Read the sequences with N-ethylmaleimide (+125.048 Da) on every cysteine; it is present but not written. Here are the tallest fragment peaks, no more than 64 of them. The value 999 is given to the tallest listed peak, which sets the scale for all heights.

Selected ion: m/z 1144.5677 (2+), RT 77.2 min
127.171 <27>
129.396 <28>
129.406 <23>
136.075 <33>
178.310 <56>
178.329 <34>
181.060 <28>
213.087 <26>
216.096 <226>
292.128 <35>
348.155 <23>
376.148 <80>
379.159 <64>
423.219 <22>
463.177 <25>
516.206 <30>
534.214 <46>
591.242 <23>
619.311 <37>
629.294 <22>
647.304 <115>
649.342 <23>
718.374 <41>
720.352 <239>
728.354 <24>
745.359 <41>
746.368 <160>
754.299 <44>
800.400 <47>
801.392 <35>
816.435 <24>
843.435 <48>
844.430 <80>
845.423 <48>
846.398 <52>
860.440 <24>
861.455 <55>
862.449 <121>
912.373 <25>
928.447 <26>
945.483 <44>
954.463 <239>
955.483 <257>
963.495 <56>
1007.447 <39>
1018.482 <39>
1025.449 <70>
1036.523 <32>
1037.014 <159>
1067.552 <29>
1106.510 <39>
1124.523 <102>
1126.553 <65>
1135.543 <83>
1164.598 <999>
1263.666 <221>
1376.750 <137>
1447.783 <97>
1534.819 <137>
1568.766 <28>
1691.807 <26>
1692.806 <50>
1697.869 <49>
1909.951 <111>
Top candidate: SQYPDYSALVPLPHPAEFEK, probability 99%
Modified residues: none
Formula: C107H154N24O32
Cleavages seen: 12 of 19
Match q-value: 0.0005
Peak assignments: Imm-Y (136.08), internal PD (213.09), b2 (216.10), internal QY (292.13), internal AEF (348.16), internal YPD (376.15), b3 (379.16), y3 (423.22), internal PDYS (463.18), internal PDYSA (534.21), b5 (591.24), internal PDYSAL (647.30), y6 (720.35), b6 (754.30), b8 (912.37), y8 (954.46), y17^2+ (955.48), b9-H2O (1007.45), b9 (1025.45), y18^2+ (1037.01), y9 (1067.55), b10-H2O (1106.51), b10 (1124.52), precursor-H2O^2+ (1135.54), y10 (1164.60), y11 (1263.67), y12 (1376.75), y13 (1447.78), y14 (1534.82), b14 (1568.77), y15 (1697.87), y17 (1909.95)

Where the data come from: Species listed for the study: Yarrowia lipolytica and Rhodotorula toruloides. Sample details: strain: IFO0880; material: cells; method: label-free data-dependent acquisition, Orbitrap Fusion Lumos. Cleavage enzyme: trypsin. Note that fragmentation was by HCD.